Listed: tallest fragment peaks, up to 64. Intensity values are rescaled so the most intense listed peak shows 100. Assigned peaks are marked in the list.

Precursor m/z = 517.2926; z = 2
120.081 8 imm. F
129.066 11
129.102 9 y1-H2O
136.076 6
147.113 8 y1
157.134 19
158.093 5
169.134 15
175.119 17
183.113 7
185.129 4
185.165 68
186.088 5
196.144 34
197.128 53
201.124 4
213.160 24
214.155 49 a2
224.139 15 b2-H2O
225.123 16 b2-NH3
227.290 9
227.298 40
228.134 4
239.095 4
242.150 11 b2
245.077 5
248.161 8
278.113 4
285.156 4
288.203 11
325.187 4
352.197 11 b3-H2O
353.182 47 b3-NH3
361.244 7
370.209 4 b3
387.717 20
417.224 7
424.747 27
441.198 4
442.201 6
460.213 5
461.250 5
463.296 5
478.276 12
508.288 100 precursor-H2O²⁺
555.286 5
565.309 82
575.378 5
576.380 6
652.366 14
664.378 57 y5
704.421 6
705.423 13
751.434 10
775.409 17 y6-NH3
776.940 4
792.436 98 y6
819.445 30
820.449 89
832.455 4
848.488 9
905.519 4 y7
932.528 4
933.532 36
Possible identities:
* QLQNKQFK (probable, 90%)
Mods: none
Calculated mass: 1032.5716 Da
Bond coverage: 4 of 7
Protein: Apoptotic protease-activating factor 1 (APAF1, O14727)
Residues: 344-351
Apparently also in the isolation window: VLDELTLTK (2+, m/z 516.30): b2 213.160, y2 248.161, y3 361.244, y5 575.378, y6 704.421, y7 819.445, y8 932.528

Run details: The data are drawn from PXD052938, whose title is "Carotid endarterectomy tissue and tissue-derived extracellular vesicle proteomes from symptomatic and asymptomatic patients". This one is from Homo sapiens. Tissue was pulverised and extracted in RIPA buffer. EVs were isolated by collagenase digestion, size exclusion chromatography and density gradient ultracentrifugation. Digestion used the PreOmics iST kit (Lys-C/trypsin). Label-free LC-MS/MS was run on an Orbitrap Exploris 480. Cleavage enzyme: trypsin. The measurements used Orbitrap Exploris 480 as the mass spectrometer and HCD for fragmentation.